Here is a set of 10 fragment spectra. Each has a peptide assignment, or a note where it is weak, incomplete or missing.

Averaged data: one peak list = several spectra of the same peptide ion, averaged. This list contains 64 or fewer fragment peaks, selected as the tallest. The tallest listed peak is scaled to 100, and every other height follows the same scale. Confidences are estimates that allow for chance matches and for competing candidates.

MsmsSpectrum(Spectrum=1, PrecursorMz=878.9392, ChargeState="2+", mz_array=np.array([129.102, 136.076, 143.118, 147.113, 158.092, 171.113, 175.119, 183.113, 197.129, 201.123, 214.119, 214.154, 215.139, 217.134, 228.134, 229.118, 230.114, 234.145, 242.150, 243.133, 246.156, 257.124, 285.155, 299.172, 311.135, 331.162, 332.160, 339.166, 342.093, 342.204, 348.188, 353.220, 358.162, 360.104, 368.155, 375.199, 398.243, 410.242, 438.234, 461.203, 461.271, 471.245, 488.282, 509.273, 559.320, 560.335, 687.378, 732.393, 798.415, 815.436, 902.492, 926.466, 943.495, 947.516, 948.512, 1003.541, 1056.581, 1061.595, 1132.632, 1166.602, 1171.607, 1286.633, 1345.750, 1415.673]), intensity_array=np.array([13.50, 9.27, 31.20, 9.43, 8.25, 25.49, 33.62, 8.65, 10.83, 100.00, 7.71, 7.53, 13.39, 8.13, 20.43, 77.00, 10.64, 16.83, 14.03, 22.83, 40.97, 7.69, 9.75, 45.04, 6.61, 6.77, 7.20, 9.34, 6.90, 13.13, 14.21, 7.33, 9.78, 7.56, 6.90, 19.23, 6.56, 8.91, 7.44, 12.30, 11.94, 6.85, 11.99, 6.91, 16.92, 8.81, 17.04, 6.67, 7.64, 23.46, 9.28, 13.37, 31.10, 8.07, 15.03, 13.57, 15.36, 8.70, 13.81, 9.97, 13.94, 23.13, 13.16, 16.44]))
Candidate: DLLEDDIQQQALEAR (99%)
Backbone bonds with an ion: 13 of 14
Fragment assignments: 201.123 [a2], 229.118 [b2], 246.156 [y2], 175.119 [y1], 943.495 [y8], 815.436 [y7], 1286.633 [y11], 243.133 [int LE], 375.199 [y3], 687.378 [y6], 559.320 [y5], 1415.673 [y12], 1056.581 [y9], 242.150 [int IQ], 1171.607 [y10], 215.139 [int LE-CO], 926.466 [y8-NH3], 342.204 [b3], 488.282 [y4], 358.162 [int LED], 158.092 [y1-NH3], 257.124 [int QQ], 798.415 [y7-NH3], 360.104 [int EDD], 214.154 [int IQ-CO], 342.093 [int EDD-H2O], 471.245 [b4]

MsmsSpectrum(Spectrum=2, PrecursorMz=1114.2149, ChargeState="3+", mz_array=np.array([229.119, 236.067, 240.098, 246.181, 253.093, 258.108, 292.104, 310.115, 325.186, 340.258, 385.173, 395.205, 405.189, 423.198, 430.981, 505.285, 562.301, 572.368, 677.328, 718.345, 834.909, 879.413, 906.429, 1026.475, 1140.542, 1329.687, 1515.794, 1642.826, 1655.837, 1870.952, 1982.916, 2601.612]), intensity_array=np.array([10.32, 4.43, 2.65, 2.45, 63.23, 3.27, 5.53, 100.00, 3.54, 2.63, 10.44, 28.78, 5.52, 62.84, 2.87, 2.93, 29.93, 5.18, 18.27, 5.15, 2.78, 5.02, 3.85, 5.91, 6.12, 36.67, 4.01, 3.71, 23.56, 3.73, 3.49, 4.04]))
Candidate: DHGLPATDVYAMAQVEGAGKPLSNLQN[Deamidated]GQMVK (90%)
Backbone bonds with an ion: 11 of 31
Fragment assignments: 310.115 [b3], 253.093 [b2], 423.198 [b4], 1329.687 [y12], 562.301 [y5], 395.205 [a4], 677.328 [y6], 385.173 [int PATD], 229.119 [int VE], 1140.542 [b11], 292.104 [b3-H2O], 405.189 [b4-H2O], 906.429 [b9], 1870.952 [y18], 258.108 [int EGA], 505.285 [y4], 240.098 [int EGA-H2O], 246.181 [y2]

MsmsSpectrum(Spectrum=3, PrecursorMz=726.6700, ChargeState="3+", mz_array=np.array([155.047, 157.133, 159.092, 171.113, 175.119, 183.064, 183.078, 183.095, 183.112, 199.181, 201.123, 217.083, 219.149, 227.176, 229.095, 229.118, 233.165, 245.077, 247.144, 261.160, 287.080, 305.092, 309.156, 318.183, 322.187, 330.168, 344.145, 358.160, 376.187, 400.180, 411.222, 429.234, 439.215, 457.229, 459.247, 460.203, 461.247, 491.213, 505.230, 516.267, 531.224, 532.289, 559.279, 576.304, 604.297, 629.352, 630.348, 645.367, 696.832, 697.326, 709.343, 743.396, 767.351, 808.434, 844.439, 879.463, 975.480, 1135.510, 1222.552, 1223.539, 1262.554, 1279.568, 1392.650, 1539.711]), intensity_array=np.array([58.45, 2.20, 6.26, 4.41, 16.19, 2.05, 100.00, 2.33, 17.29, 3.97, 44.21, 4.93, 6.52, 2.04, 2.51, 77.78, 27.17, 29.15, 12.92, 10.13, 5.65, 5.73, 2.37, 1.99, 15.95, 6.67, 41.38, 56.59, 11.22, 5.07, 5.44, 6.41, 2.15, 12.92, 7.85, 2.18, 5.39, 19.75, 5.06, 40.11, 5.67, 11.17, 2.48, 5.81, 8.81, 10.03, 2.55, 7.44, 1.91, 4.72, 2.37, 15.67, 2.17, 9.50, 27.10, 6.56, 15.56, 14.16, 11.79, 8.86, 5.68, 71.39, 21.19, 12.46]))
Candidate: DLGNMPPN[Deamidated]IC[Carbamidomethyl]N[Deamidated]AAYLASQAR (90%)
Backbone bonds with an ion: 9 of 19
Fragment assignments: 229.118 [b2], 201.123 [a2], 175.119 [y1], 532.289 [y5], 808.434 [y7], 645.367 [y6], 879.463 [y8], 531.224 [b5], 461.247 [y4], 400.180 [b4], 767.351 [y14-NH3(2+)]

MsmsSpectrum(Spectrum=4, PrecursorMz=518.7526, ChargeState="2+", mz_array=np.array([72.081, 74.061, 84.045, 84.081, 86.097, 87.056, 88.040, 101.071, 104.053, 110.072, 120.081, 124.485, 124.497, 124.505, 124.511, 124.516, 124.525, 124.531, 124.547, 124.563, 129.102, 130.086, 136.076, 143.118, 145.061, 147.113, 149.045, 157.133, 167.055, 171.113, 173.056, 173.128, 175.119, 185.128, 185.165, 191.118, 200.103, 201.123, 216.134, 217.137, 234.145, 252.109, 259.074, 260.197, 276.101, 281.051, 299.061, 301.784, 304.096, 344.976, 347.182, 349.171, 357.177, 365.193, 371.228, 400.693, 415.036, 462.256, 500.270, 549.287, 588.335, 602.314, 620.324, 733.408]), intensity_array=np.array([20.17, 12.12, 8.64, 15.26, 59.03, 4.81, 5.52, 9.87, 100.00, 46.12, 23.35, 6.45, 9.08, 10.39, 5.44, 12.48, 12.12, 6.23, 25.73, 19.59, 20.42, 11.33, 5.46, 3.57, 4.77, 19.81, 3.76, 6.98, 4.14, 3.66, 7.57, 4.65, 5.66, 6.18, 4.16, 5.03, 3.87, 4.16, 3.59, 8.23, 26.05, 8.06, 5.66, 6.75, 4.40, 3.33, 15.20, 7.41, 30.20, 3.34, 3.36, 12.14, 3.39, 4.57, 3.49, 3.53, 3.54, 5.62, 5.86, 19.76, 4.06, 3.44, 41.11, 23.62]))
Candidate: DGMLASLDSK (99%)
Backbone bonds with an ion: 8 of 9
Fragment assignments: 104.053 [immonium M], 86.097 [immonium L/I], 620.324 [y6], 304.096 [b3], 234.145 [y2], 733.408 [y7], 129.102 [y1-H2O], 147.113 [y1], 549.287 [y5], 84.081 [immonium K-NH3], 349.171 [y3], 130.086 [y1-NH3], 173.056 [b2], 157.133 [int LA-CO], 185.128 [int LA], 462.256 [y4], 88.040 [a1], 145.061 [a2], 173.128 [int SL-CO], 276.101 [a3], 201.123 [int SL], 216.134 [y2-H2O], 602.314 [y6-H2O]

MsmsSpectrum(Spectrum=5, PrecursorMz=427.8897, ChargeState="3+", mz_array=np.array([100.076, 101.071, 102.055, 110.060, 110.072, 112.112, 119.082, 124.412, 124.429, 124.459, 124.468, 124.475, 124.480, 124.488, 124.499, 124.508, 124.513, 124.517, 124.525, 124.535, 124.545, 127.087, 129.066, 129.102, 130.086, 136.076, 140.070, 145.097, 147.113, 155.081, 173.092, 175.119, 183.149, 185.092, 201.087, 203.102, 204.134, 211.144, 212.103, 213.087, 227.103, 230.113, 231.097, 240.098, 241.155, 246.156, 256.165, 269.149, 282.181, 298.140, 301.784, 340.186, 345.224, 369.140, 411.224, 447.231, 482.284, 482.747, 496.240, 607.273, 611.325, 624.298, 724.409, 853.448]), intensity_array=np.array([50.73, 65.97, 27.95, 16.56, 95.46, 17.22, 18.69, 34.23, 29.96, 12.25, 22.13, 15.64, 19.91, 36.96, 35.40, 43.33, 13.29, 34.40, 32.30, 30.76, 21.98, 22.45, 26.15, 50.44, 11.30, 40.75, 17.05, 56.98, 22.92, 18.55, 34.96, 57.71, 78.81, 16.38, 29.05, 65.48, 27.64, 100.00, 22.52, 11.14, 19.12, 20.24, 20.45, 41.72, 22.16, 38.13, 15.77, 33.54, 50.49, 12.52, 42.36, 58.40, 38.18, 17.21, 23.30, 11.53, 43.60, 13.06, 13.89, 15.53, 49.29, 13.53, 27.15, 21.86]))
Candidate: ATQQEIEHVAR (99%)
Backbone bonds with an ion: 8 of 10
Fragment assignments: 110.072 [immonium H], 101.071 [immonium Q], 175.119 [y1], 145.097 [a2], 611.325 [y5], 482.284 [y4], 345.224 [y3], 246.156 [y2], 173.092 [b2], 102.055 [immonium E], 724.409 [y6], 853.448 [y7], 155.081 [b2-H2O], 482.747 [y8-NH3(2+)]

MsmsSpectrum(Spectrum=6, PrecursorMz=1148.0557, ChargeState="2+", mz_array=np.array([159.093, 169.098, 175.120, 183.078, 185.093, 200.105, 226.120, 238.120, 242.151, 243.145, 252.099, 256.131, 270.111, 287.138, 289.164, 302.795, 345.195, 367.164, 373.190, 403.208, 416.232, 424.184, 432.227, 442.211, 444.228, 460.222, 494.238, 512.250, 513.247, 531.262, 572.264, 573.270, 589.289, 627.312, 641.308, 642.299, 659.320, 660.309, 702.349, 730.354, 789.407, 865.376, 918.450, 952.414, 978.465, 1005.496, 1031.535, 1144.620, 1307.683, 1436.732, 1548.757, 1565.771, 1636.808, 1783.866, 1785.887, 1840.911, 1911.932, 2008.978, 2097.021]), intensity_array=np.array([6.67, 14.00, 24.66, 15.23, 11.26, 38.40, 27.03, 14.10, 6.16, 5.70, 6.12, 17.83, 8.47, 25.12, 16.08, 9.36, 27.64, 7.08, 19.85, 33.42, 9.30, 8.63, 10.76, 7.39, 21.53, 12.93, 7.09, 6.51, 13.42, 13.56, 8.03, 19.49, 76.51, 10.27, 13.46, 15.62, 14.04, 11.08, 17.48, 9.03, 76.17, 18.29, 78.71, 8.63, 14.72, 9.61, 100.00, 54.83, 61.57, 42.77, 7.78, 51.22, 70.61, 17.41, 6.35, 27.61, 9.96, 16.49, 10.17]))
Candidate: AQSPAGFAEEYIIESIWNNR (99%)
Backbone bonds with an ion: 17 of 19
Fragment assignments: 1031.535 [y8], 918.450 [y7], 589.289 [y4], 789.407 [y6], 1636.808 [y13], 1307.683 [y10], 1144.620 [y9], 1565.771 [y12], 1436.732 [y11], 200.105 [b2], 403.208 [y3], 1840.911 [y15], 226.120 [int PAG], 287.138 [b3], 175.120 [y1], 444.228 [int PAGFA], 373.190 [int PAGF], 573.270 [int PAGFAE], 256.131 [int SPA], 1783.866 [y14], 2008.978 [y17], 289.164 [y2], 642.299 [b7-NH3], 183.078 [b2-NH3], 238.120 [int SPA-H2O], 659.320 [b7], 169.098 [int PA], 641.308 [b7-H2O], 185.093 [int SP], 1911.932 [y16], 730.354 [b8], 270.111 [b3-NH3], 572.264 [y4-NH3], 1548.757 [y12-NH3], 494.238 [b6-H2O], 367.164 [b4-NH3], 159.093 [immonium W], 512.250 [b6]

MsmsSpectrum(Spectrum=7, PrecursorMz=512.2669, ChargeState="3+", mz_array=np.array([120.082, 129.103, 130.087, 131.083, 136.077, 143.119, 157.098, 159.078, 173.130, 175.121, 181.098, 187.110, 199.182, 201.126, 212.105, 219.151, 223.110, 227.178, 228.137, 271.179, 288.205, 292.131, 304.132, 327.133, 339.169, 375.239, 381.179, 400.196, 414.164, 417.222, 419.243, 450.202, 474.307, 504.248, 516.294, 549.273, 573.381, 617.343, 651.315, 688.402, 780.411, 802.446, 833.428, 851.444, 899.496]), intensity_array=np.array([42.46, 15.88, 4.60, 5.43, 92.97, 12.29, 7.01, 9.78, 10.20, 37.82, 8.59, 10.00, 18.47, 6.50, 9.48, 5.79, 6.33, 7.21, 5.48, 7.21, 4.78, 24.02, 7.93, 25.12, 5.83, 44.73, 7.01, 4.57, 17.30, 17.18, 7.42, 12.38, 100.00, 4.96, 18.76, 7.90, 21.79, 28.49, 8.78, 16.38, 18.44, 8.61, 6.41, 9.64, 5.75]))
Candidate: ASYQVSPNDVVSIR (99%)
Backbone bonds with an ion: 11 of 13
Fragment assignments: 474.307 [y4], 136.077 [immonium Y], 375.239 [y3], 175.121 [y1], 327.133 [int PND], 292.131 [int YQ], 573.381 [y5], 414.164 [int SPND], 688.402 [y6], 450.202 [b4], 173.130 [int SI-CO], 187.110 [int VS], 159.078 [b2], 212.105 [int PN], 802.446 [y7], 304.132 [b3-H2O], 549.273 [b5], 271.179 [y2-NH3], 201.126 [int SI], 899.496 [y8], 228.137 [int QV], 131.083 [a2], 288.205 [y2]

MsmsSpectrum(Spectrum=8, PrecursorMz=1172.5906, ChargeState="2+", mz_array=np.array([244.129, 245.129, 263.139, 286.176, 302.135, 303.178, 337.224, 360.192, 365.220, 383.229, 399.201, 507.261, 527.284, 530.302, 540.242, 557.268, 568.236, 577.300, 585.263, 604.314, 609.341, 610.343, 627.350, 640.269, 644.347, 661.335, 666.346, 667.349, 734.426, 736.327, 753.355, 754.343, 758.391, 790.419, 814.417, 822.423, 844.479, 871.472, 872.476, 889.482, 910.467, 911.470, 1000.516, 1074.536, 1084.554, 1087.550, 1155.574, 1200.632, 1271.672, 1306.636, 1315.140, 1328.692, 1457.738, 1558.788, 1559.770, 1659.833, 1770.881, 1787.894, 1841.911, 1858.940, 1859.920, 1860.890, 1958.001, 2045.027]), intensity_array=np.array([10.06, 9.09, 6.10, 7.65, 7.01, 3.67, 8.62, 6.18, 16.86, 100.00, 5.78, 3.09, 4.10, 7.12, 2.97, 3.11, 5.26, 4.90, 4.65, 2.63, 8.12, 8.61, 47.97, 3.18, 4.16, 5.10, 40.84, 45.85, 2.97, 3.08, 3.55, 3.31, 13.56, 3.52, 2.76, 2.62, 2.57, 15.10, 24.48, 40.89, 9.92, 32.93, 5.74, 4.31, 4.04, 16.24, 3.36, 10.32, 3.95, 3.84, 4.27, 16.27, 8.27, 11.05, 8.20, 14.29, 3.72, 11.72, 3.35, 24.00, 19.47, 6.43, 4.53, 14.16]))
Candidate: DGISLAQTTEGALSEINNNLQR (99%)
Backbone bonds with an ion: 15 of 21
Fragment assignments: 667.349 [b7-H2O], 1858.940 [y17], 1859.920 [y17 isotope], 1328.692 [y12], 1087.550 [y9], 871.472 [y7], 1659.833 [y15], 758.391 [y6], 1787.894 [y16], 1558.788 [y14], 1200.632 [y10], 1457.738 [y13], 1559.770 [y14 isotope], 530.302 [y4], 1000.516 [y8], 644.347 [y5], 1271.672 [y11], 1770.881 [y16-NH3], 303.178 [y2], 1841.911 [y17-NH3]

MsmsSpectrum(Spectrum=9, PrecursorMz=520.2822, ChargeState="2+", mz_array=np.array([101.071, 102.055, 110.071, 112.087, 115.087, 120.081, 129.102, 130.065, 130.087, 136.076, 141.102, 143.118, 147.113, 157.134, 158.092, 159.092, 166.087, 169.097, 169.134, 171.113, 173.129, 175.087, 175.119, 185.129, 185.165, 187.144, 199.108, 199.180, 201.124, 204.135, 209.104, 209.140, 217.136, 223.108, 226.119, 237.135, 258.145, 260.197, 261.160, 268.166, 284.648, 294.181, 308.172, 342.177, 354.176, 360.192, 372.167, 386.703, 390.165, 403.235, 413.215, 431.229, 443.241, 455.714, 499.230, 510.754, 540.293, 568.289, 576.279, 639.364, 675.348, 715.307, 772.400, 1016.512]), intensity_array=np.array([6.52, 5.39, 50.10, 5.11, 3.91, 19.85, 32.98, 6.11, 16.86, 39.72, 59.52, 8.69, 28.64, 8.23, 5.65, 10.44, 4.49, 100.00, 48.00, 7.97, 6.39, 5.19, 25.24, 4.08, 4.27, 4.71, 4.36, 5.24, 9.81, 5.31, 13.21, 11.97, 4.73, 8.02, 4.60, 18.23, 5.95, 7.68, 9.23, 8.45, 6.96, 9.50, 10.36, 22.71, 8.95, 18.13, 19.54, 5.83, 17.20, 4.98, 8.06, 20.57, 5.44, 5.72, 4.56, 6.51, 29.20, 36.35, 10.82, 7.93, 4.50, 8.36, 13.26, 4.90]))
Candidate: APVPVYAHVS (99%)
Backbone bonds with an ion: 6 of 9
Fragment assignments: 169.097 [b2], 141.102 [a2], 110.071 [immonium H], 136.076 [immonium Y], 568.289 [int PVYAH], 342.177 [y3], 431.229 [int PVYA], 372.167 [int YAH], 360.192 [int PVY], 772.400 [y7], 576.279 [y5], 308.172 [int AHV], 294.181 [int PVP], 268.166 [b3], 413.215 [y4], 386.703 [y7(2+)], 675.348 [y6]

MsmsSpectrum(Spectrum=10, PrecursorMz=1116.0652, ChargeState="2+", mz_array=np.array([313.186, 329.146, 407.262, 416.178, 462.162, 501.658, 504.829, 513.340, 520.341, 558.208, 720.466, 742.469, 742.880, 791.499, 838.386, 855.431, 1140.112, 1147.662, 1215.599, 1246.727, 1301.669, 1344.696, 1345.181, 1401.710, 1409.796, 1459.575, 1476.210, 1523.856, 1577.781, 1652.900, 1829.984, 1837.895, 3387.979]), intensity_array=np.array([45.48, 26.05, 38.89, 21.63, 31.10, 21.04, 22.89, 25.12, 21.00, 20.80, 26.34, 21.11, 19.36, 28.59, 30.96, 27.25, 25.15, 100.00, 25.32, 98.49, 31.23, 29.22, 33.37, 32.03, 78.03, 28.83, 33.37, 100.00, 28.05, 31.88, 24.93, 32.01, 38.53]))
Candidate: DGGVSYQN[Deamidated]YVNELASLLFLK (80%); DGGVSYQ[Deamidated]NYVNELASLLFLK (15%)
Too few site-determining ions to place the modification firmly.
Fragment assignments (first sequence): 1147.662 [y10], 1246.727 [y11], 1409.796 [y12], 407.262 [y3], 1652.900 [y14], 791.499 [y7], 720.466 [y6], 329.146 [b4], 416.178 [b5], 520.341 [y4]

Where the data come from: Source organism: Escherichia coli. The fragmentation method was HCD.